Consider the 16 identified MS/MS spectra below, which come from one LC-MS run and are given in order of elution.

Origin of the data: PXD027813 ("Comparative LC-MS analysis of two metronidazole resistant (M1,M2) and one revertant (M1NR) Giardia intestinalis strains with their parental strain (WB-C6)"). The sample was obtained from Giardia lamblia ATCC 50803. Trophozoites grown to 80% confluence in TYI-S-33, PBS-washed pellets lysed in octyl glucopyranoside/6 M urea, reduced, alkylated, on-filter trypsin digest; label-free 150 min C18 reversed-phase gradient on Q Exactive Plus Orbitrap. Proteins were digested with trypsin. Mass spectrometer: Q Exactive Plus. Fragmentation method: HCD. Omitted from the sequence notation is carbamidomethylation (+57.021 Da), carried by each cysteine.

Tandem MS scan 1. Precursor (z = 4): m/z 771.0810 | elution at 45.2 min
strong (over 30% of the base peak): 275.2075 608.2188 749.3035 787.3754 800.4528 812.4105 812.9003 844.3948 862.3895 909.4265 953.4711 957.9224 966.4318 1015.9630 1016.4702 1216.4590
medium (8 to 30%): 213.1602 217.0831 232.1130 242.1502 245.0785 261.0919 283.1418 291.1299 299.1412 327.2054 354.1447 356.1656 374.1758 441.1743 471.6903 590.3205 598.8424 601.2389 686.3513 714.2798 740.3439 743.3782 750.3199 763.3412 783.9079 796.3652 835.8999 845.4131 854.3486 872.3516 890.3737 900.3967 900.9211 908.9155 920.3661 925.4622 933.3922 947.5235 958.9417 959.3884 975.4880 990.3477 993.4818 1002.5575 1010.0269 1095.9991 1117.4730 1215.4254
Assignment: EGANSDGTGTCVDENGCGNTHFPIAEDKK as its M+1 isotope
Confidence: very likely
Monoisotopic mass: 3079.2884 Da
Share of listed intensity explained: 35%
Backbone bonds with an ion: 10 of 28
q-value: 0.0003
Precursor neutral mass: 3080.295 Da (M+1 peak)
Order not shown by the fragments: E1-T10, G16-H21, P23-I24, A25-D27
Fragment annotation: 966.4318 y17++, 800.4528 y7, 787.3754 y14++, 275.2075 y2, 844.3948 y15++, 1016.4702 y18++ isotope, 957.9224 y17-NH3++, 1015.9630 y18++, 947.5235 y8, 908.9155 y16++, 900.3967 y16-NH3++, 872.3516 b10-H2O, 590.3205 y5, 354.1447 b4-H2O, 441.1743 b5-H2O, 714.2798 b8-H2O, 1095.9991 y19++

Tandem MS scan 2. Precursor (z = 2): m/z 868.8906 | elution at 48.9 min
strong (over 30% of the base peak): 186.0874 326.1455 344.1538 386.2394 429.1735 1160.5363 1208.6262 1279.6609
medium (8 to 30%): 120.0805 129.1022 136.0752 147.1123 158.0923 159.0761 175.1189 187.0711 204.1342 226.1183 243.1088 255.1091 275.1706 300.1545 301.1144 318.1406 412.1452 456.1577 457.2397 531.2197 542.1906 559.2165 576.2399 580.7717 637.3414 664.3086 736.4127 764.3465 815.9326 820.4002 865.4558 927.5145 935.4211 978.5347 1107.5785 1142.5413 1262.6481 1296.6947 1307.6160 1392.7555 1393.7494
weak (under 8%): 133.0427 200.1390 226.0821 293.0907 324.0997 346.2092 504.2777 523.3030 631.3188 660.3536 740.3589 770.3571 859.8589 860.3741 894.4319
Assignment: DANQFPQN(deam)GVCSAAAGK as its M+1 isotope
Confidence: very likely
Monoisotopic mass: 1734.7631 Da
Share of listed intensity explained: 37%
Backbone bonds with an ion: 12 of 16
Precursor neutral mass: 1735.767 Da (M+1 peak)
Order not shown by the fragments: D1-A2, P6-Q7, G9-V10, S12-A13
Fragment annotation: 1160.5363 y12, 429.1735 b4, 576.2399 b5, 935.4211 y10, 820.4002 y9, 580.7717 y12++, 1307.6160 y13, 301.1144 b3, 129.1022 y1-H2O, 204.1342 y2, 187.0711 b2, 159.0761 a2, 412.1452 b4-NH3, 664.3086 y7, 275.1706 y3, 147.1123 y1, 559.2165 b5-NH3, 120.0805 Imm-F, 346.2092 y4, 504.2777 y6, 133.0427 Imm-C(cam)

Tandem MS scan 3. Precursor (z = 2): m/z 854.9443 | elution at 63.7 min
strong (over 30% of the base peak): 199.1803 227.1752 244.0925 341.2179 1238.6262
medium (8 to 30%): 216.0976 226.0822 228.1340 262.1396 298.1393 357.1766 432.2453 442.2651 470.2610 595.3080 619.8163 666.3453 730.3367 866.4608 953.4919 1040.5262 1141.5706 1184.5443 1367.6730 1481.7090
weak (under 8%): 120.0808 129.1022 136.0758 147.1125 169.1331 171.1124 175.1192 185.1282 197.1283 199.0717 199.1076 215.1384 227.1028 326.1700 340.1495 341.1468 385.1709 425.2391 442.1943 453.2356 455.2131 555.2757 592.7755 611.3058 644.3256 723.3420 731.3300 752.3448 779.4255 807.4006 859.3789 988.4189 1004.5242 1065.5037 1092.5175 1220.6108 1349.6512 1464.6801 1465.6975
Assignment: IINEPTSSSIAYGLDK as its M+1 isotope
Confidence: near certain
Monoisotopic mass: 1706.8727 Da
Share of listed intensity explained: 82%
Backbone bonds with an ion: 13 of 15
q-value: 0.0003
Precursor neutral mass: 1707.874 Da (M+1 peak)
Order not shown by the fragments: G13-L14
Fragment annotation: 1238.6262 y12, 199.1803 a2, 341.2179 b3, 244.0925 int NE, 227.1752 b2, 619.8163 y12++, 666.3453 y6, 1481.7090 y14, 432.2453 y4, 226.0822 int NE-H2O, 595.3080 y5, 470.2610 b4, 216.0976 int NE-CO, 357.1766 int INE, 1040.5262 y10, 1141.5706 y11, 953.4919 y9, 866.4608 y8, 1367.6730 y13, 228.1340 int IN, 442.2651 a4, 262.1396 y2, 779.4255 y7, 611.3058 y12-NH3++, 199.1076 int PT, 227.1028 int EP, 1220.6108 y12-H2O, 147.1125 y1, 129.1022 y1-H2O, 171.1124 int GL, 136.0758 Imm-Y, 185.1282 int IA, 1349.6512 y13-H2O, 1464.6801 y14-NH3, 453.2356 b4-NH3, 341.1468 int NEP, 442.1943 int NEPT

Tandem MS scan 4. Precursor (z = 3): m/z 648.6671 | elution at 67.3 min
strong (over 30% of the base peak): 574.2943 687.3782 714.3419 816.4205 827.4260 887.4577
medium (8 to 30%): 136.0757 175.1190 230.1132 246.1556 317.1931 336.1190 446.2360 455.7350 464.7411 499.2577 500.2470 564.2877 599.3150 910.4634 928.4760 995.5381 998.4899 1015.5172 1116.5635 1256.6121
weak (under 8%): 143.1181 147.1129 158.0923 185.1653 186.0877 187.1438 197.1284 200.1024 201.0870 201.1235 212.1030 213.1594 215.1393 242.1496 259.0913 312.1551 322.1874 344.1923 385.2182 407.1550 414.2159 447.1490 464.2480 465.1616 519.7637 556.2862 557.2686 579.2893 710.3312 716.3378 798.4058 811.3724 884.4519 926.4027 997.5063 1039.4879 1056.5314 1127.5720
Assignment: RLDDVDITQAEIQEAAR as its M+1 isotope
Confidence: near certain
Monoisotopic mass: 1941.9756 Da
Share of listed intensity explained: 83%
Backbone bonds with an ion: 14 of 16
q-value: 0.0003
Precursor neutral mass: 1942.979 Da (M+1 peak)
Order not shown by the fragments: R1-D3
Fragment annotation: 714.3419 b6, 887.4577 y8, 827.4260 b7, 816.4205 y7, 574.2943 y5, 687.3782 y6, 455.7350 b8-H2O++, 446.2360 y4, 1015.5172 y9, 230.1132 int TQ, 599.3150 b5, 464.7411 b8++, 500.2470 b4, 928.4760 b8, 910.4634 b8-H2O, 175.1190 y1, 317.1931 y3, 1256.6121 b11, 564.2877 b10++, 998.4899 y9-NH3, 246.1556 y2, 499.2577 y9-H2O++, 1116.5635 y10, 1056.5314 b9, 557.2686 y5-NH3, 197.1284 int IT-H2O, 519.7637 b9-H2O++, 215.1393 int IT, 1127.5720 b10, 212.1030 int TQ-H2O, 556.2862 y5-H2O, 201.0870 int AE, 242.1496 int IQ, 158.0923 y1-NH3, 414.2159 b7++, 187.1438 int IT-CO, 798.4058 y7-H2O, 200.1024 int QA, 344.1923 y6++, 997.5063 y9-H2O, 385.2182 b3

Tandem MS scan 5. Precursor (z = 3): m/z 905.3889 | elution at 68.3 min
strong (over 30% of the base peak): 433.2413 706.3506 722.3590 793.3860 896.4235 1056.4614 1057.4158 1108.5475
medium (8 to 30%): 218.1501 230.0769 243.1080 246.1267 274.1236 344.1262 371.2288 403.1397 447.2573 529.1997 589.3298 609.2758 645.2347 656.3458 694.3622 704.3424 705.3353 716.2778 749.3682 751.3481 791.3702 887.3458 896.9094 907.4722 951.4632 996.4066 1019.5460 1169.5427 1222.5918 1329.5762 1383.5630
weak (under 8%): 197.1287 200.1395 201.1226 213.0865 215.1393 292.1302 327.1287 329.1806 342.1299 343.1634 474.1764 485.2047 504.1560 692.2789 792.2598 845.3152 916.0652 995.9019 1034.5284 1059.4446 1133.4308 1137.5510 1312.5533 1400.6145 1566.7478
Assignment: GGTAHNAIPMDCSACLCFCGVSQAK as its M+2 isotope
Confidence: very likely
Monoisotopic mass: 2711.1383 Da
Share of listed intensity explained: 44%
Backbone bonds with an ion: 11 of 24
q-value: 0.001
Precursor neutral mass: 2713.145 Da (M+2 peak)
Order not shown by the fragments: G1-A7, P9-S13, G20-V21, S22-Q23, A24-K25
Fragment annotation: 722.3590 b8, 1056.4614 y9, 433.2413 y4, 896.4235 y8, 589.3298 y6, 749.3682 y7, 1329.5762 y11, 609.2758 b7, 1169.5427 y10, 344.1262 int PMD, 218.1501 y2, 694.3622 a8, 996.4066 y17++ isotope, 705.3353 b8-NH3, 704.3424 b8-H2O, 1383.5630 b14, 329.1806 y3-NH3, 200.1395 y2-H2O, 504.1560 int PMDC, 1312.5533 b13, 1400.6145 y12, 995.9019 y17++, 201.1226 y2-NH3

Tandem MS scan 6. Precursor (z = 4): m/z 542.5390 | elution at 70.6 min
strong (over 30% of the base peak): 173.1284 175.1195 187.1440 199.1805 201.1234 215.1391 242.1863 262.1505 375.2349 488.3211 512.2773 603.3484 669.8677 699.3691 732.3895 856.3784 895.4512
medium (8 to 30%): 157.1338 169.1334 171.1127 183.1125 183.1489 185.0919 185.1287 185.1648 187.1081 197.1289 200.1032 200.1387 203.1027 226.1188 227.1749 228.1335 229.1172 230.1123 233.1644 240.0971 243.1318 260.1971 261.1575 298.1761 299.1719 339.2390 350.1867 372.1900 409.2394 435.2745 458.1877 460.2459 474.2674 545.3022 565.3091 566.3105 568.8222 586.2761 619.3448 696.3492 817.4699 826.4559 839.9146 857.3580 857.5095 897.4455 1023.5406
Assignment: LKLDNDETTLKYEDLISR as its M+1 isotope
Confidence: near certain
Monoisotopic mass: 2165.1216 Da
Share of listed intensity explained: 65%
Backbone bonds with an ion: 13 of 17
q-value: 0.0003
Precursor neutral mass: 2166.127 Da (M+1 peak)
Order not shown by the fragments: L1-K2, L3-D6
Fragment annotation: 375.2349 y3, 895.4512 y7, 262.1505 y2, 199.1805 int LI-CO, 669.8677 y11++, 175.1195 y1, 512.2773 y8++, 201.1234 int IS, 242.1863 b2, 603.3484 y5, 488.3211 y4, 732.3895 y6, 215.1391 int TL, 699.3691 b6, 187.1440 int TL-CO, 173.1284 int IS-CO, 1023.5406 y8, 619.3448 y10++, 227.1749 int LI, 197.1289 int TL-H2O, 568.8222 y9++, 839.9146 b14++, 229.1172 int LD, 350.1867 b6++, 185.0919 int TT-H2O, 169.1334 b3-H2O++, 183.1125 int IS-H2O, 203.1027 int TT, 458.1877 int LDND

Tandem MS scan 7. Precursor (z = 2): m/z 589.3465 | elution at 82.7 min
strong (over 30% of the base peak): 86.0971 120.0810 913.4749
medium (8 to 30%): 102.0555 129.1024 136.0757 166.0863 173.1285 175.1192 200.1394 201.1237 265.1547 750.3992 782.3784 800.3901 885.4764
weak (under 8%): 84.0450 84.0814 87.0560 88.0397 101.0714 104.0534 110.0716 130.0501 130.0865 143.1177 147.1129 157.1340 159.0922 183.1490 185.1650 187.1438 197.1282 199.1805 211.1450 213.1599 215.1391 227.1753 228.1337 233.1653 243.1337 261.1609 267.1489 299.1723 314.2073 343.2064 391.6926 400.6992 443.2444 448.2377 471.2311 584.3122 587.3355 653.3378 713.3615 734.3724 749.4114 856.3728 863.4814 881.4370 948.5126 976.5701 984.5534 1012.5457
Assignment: TVLLYMLPAR as its M+1 isotope
Confidence: near certain
Monoisotopic mass: 1175.6737 Da
Share of listed intensity explained: 36%
Backbone bonds with an ion: 6 of 9
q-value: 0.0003
Precursor neutral mass: 1176.678 Da (M+1 peak)
Order not shown by the fragments: T1-V2, M6-L7, P8-A9
Fragment annotation: 86.0971 Imm-L/I, 201.1237 b2, 173.1285 a2, 750.3992 y6, 136.0757 Imm-Y, 175.1192 y1, 314.2073 b3, 984.5534 b9-H2O, 863.4814 y7, 976.5701 y8, 587.3355 y5, 104.0534 Imm-M, 343.2064 y3

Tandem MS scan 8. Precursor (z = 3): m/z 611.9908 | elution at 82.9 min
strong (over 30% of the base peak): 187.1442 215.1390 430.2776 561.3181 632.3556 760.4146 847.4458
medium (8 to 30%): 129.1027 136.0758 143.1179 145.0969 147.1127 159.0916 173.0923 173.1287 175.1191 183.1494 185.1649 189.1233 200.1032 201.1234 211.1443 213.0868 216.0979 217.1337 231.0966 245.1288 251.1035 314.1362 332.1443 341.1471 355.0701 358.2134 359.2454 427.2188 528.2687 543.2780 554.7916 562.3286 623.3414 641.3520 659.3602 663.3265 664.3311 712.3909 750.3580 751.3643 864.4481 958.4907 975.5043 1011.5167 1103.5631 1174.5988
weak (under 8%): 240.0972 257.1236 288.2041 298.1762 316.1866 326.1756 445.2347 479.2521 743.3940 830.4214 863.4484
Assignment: TLTETLAQQSQAMAALR as its M+1 isotope
Confidence: near certain
Monoisotopic mass: 1831.9462 Da
Share of listed intensity explained: 60%
Backbone bonds with an ion: 12 of 16
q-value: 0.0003
Precursor neutral mass: 1832.951 Da (M+1 peak)
Order not shown by the fragments: T1-L2, E4-L6
Fragment annotation: 187.1442 a2, 632.3556 y6, 847.4458 y8, 561.3181 y5, 215.1390 b2, 430.2776 y4, 760.4146 y7, 175.1191 y1, 975.5043 y9, 200.1032 int AQ, 427.2188 b4-H2O, 641.3520 b6-H2O, 712.3909 b7-H2O, 528.2687 b5-H2O, 332.1443 int TET, 231.0966 int TE, 543.2780 y10-H2O++, 216.0979 int QS, 314.1362 int TET-H2O, 213.0868 int TE-H2O, 1174.5988 y11, 1103.5631 y10, 659.3602 b6, 288.2041 y2, 298.1762 b3-H2O, 316.1866 b3, 479.2521 y9-H2O++, 830.4214 y8-NH3, 257.1236 int QQ, 743.3940 y7-NH3

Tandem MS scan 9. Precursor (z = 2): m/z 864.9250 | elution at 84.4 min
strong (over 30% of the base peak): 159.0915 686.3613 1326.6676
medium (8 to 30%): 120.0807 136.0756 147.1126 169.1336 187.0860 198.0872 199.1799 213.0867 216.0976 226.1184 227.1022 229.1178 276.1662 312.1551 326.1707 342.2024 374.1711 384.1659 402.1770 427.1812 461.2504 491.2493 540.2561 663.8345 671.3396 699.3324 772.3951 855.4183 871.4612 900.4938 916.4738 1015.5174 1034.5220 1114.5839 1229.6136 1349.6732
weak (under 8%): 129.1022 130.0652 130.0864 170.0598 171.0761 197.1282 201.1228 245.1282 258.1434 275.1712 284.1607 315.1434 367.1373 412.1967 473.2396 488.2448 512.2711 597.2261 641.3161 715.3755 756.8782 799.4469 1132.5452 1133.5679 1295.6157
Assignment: QSWPDVDTLPQWQK as its M+1 isotope
Confidence: near certain
Monoisotopic mass: 1726.8315 Da
Share of listed intensity explained: 62%
Backbone bonds with an ion: 11 of 13
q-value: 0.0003
Precursor neutral mass: 1727.835 Da (M+1 peak)
Order not shown by the fragments: Q1-S2, P10-Q11
Fragment annotation: 159.0915 Imm-W, 686.3613 y5, 1326.6676 y11, 402.1770 b3, 213.0867 int PD, 384.1659 b3-H2O, 216.0976 b2, 1015.5174 y8, 198.0872 b2-H2O, 461.2504 y3, 900.4938 y7, 427.1812 int PDVD, 1114.5839 y9, 147.1126 y1, 663.8345 y11++, 312.1551 int PDV, 226.1184 int PQ, 855.4183 parent-H2O++, 1229.6136 y10, 540.2561 int PQWQ, 129.1022 y1-H2O, 799.4469 y6, 756.8782 y12++, 412.1967 int PQW, 258.1434 y2-NH3, 597.2261 b5-NH3, 130.0864 y1-NH3, 315.1434 int QW, 641.3161 int PDVDTL, 275.1712 y2

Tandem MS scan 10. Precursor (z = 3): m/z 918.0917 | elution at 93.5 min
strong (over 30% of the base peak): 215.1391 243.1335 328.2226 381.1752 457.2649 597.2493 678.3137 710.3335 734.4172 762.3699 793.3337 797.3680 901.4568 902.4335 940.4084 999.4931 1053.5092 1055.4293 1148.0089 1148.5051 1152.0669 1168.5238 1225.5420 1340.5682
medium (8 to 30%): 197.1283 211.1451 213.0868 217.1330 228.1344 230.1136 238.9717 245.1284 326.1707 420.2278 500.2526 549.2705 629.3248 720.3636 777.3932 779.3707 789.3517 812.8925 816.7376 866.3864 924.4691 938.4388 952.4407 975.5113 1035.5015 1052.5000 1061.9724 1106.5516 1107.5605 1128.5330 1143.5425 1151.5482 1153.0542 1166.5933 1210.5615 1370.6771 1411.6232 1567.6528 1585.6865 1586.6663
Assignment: TLLEPPADSEISSAN(deam)GLDFDEECIK as its M+1 isotope
Confidence: very likely
Monoisotopic mass: 2750.2480 Da
Share of listed intensity explained: 51%
Backbone bonds with an ion: 15 of 24
Precursor neutral mass: 2751.253 Da (M+1 peak)
Order not shown by the fragments: T1-L2, P5-S9, S12-A14, C23-K25
Fragment annotation: 215.1391 b2, 1340.5682 y11, 1055.4293 y8, 940.4084 y7, 1053.5092 b10, 328.2226 b3, 1148.5051 y21++ isotope, 457.2649 b4, 793.3337 y6, 678.3137 y5, 243.1335 int LE, 381.1752 int PPAD, 597.2493 int PPADSE, 1148.0089 y21++, 1168.5238 y9, 1225.5420 y10, 420.2278 y3, 549.2705 y4, 924.4691 b9, 1035.5015 b10-H2O, 1166.5933 b11, 197.1283 b2-H2O, 1567.6528 y14-H2O

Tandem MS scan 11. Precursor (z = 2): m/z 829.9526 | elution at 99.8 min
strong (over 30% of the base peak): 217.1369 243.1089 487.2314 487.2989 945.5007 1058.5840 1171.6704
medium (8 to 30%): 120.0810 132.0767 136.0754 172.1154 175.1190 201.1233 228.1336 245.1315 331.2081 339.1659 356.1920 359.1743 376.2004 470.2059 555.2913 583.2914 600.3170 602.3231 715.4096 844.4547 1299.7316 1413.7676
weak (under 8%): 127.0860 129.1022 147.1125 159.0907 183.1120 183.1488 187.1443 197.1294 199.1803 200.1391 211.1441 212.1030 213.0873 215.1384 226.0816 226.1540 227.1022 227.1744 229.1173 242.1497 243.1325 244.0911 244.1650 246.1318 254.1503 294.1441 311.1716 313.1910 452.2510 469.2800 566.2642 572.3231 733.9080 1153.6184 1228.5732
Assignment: MLNQILTELDGVGVR as its M+1 isotope
Confidence: near certain
Monoisotopic mass: 1656.8869 Da
Share of listed intensity explained: 78%
Backbone bonds with an ion: 11 of 14
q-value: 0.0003
Precursor neutral mass: 1657.891 Da (M+1 peak)
Order not shown by the fragments: M1-L2, G11-V12, G13-V14
Fragment annotation: 1058.5840 y10, 945.5007 y9, 487.2989 y5, 243.1089 int NQ, 1171.6704 y11, 217.1369 a2, 487.2314 b4, 245.1315 b2, 356.1920 int LNQ, 715.4096 y7, 331.2081 y3, 175.1190 y1, 602.3231 y6, 844.4547 y8, 359.1743 b3, 600.3170 b5, 201.1233 int LD-CO, 1299.7316 y12, 470.2059 b4-NH3, 228.1336 int LN, 583.2914 b5-NH3, 1413.7676 y13, 242.1497 int QI, 572.3231 a5, 187.1443 int LT-CO, 215.1384 int LT, 229.1173 int LD, 243.1325 int EL, 227.1744 int IL, 200.1391 int LN-CO, 469.2800 int LNQI, 197.1294 int LT-H2O, 199.1803 int IL-CO

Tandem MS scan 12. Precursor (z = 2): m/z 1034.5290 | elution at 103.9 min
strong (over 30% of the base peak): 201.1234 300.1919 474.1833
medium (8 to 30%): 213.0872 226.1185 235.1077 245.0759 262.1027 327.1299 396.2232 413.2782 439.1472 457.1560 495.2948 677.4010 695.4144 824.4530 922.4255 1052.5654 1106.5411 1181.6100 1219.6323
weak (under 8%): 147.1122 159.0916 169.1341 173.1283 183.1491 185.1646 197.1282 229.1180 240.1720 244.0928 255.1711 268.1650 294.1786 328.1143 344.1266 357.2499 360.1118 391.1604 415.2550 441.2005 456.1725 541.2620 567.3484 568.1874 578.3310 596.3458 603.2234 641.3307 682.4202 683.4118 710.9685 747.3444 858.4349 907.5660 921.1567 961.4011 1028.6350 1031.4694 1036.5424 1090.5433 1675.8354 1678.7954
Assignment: TVVIPGIQVTVEVEEPDNE as its M+1 isotope
Confidence: very likely
Monoisotopic mass: 2066.0419 Da
Share of listed intensity explained: 55%
Backbone bonds with an ion: 8 of 18
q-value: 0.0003
Precursor neutral mass: 2067.043 Da (M+1 peak)
Order not shown by the fragments: T1-V2, P5-G6, I7-V9, T10-E14, P16-D17, N18-E19
Fragment annotation: 474.1833 y4, 300.1919 b3, 201.1234 b2, 495.2948 int PGIQV, 457.1560 y4-NH3, 327.1299 int PDN, 213.0872 int PD, 262.1027 y2, 396.2232 int PGIQ, 245.0759 y2-NH3, 413.2782 b4, 173.1283 a2, 603.2234 y5, 907.5660 b9, 456.1725 y4-H2O, 229.1180 int VE, 268.1650 int IPG, 567.3484 b6, 244.0928 y2-H2O

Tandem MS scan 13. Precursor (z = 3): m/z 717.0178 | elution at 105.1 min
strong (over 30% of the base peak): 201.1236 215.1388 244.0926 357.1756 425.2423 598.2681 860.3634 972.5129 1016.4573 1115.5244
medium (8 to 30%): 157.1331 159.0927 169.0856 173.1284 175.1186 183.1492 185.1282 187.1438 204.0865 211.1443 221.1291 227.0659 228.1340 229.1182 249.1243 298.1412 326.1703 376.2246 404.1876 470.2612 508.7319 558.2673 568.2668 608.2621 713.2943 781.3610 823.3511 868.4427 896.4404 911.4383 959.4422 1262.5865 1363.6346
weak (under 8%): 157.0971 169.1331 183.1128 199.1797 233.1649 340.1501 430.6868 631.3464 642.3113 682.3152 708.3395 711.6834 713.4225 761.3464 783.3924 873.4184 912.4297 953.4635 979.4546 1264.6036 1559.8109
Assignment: QDLIDSITFVGVFDGHGGDR as its M+1 isotope
Confidence: near certain
Monoisotopic mass: 2147.0283 Da
Share of listed intensity explained: 67%
Backbone bonds with an ion: 13 of 19
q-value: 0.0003
Precursor neutral mass: 2148.032 Da (M+1 peak)
Order not shown by the fragments: Q1-D2, D5-I7, G15-H16, G17-D19
Fragment annotation: 1016.4573 y10, 860.3634 y8, 244.0926 b2, 598.2681 y6, 1115.5244 y11, 357.1756 b3, 201.1236 int SI, 215.1388 int IT, 1262.5865 y12, 959.4422 y9, 187.1438 int IT-CO, 558.2673 y11++, 713.2943 y7, 229.1182 int DL, 404.1876 y4, 508.7319 y10++, 175.1186 y1, 221.1291 int TF-CO, 868.4427 b8-H2O, 173.1284 int SI-CO, 227.0659 b2-NH3, 470.2612 b4, 568.2668 b5-NH3, 249.1243 int TF, 1363.6346 y13, 896.4404 y17++, 430.6868 y8++, 340.1501 b3-NH3, 183.1128 int SI-H2O, 157.0971 int VG, 682.3152 y13++

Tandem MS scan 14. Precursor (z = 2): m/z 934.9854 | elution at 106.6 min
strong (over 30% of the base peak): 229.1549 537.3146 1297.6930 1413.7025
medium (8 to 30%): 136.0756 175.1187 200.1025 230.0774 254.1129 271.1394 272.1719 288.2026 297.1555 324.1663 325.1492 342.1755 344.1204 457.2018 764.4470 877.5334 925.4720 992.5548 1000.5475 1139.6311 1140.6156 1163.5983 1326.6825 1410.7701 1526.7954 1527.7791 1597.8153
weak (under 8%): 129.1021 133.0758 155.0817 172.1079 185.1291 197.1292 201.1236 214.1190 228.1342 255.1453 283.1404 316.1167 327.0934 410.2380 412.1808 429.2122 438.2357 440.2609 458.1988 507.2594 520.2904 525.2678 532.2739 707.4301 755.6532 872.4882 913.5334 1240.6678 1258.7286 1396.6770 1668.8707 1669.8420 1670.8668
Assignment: QAAAISYYQQLVEDLR as its M+1 isotope
Confidence: near certain
Monoisotopic mass: 1866.9476 Da
Share of listed intensity explained: 39%
Backbone bonds with an ion: 11 of 15
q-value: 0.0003
Precursor neutral mass: 1867.956 Da (M+1 peak)
Order not shown by the fragments: Q1-A2, Q10-V12, E13-D14
Fragment annotation: 1413.7025 y11, 288.2026 y2, 342.1755 b4, 325.1492 b4-NH3, 1163.5983 y9, 1526.7954 y12, 1326.6825 y10, 200.1025 b2, 925.4720 parent-H2O++, 271.1394 b3, 136.0756 Imm-Y, 324.1663 b4-H2O, 1000.5475 y8, 254.1129 b3-NH3, 1597.8153 y13, 175.1187 y1, 172.1079 a2, 532.2739 y4, 1668.8707 y14, 872.4882 y7, 438.2357 b5-NH3, 525.2678 b6-NH3, 1396.6770 y11-NH3, 214.1190 int AAA

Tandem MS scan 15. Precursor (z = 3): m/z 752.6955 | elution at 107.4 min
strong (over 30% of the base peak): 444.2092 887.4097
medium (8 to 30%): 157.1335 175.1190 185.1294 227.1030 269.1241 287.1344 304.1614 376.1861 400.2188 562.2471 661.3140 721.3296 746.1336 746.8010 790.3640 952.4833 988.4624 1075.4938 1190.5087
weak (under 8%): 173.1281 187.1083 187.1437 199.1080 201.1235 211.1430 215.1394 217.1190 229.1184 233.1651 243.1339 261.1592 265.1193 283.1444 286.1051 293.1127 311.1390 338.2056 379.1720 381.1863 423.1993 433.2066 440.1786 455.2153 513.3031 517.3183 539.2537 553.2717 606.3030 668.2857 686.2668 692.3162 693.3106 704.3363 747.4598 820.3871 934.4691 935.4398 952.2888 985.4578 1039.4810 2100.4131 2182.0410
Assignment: GTQLLEYFIDSTPEVEEER as its M+1 isotope
Confidence: near certain
Monoisotopic mass: 2254.0641 Da
Share of listed intensity explained: 74%
Backbone bonds with an ion: 14 of 18
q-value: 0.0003
Precursor neutral mass: 2255.065 Da (M+1 peak)
Order not shown by the fragments: G1-Q3, E6-F8
Fragment annotation: 887.4097 y7, 444.2092 y7++, 661.3140 y5, 1190.5087 y10, 175.1190 y1, 287.1344 b3, 304.1614 y2, 227.1030 int PE, 562.2471 y4, 269.1241 b3-H2O, 400.2188 b4, 790.3640 y6, 1075.4938 y9, 952.4833 b8, 376.1861 int FID, 988.4624 y8, 199.1080 int TP, 283.1444 int YF-CO, 233.1651 int FI-CO, 311.1390 int YF, 433.2066 y3, 229.1184 int ID, 934.4691 b8-H2O, 293.1127 int EY, 261.1592 int FI, 513.3031 b5, 201.1235 int ID-CO, 440.1786 int EYF, 215.1394 int LE-CO, 243.1339 int LE, 539.2537 int YFID, 265.1193 int EY-CO, 935.4398 b8-NH3, 455.2153 int PEVE

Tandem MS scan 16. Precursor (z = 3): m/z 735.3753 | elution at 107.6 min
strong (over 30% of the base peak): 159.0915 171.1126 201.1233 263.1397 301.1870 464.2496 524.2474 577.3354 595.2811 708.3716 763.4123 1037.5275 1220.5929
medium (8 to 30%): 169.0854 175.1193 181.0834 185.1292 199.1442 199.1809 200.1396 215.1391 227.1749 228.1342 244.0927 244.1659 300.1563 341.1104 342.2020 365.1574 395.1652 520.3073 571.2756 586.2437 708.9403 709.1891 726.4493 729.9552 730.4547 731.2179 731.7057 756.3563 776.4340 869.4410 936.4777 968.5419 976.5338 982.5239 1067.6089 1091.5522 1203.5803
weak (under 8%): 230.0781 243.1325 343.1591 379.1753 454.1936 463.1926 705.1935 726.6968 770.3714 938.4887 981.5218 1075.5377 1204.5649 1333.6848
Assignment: AVGADNLDLIEDNVWIYGPK as its M+2 isotope
Confidence: near certain
Monoisotopic mass: 2201.1004 Da
Share of listed intensity explained: 47%
Backbone bonds with an ion: 12 of 19
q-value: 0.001
Precursor neutral mass: 2203.104 Da (M+2 peak)
Order not shown by the fragments: A1-V2, A4-D8, N13-V14, P19-K20
Fragment annotation: 763.4123 y6, 464.2496 y4, 301.1870 y3, 1220.5929 y10, 171.1126 b2, 159.0915 Imm-W, 577.3354 y5, 869.4410 b9, 756.3563 b8, 244.1659 y2, 228.1342 b3, 1091.5522 y9, 1203.5803 y10-NH3, 199.1809 int LI-CO, 215.1391 int IE-CO, 200.1396 a3, 976.5338 y8, 244.0927 int GAD, 227.1749 int LI, 982.5239 b10, 342.2020 int LDL, 1333.6848 y11, 243.1325 int IE, 343.1591 int DNL, 230.0781 int DN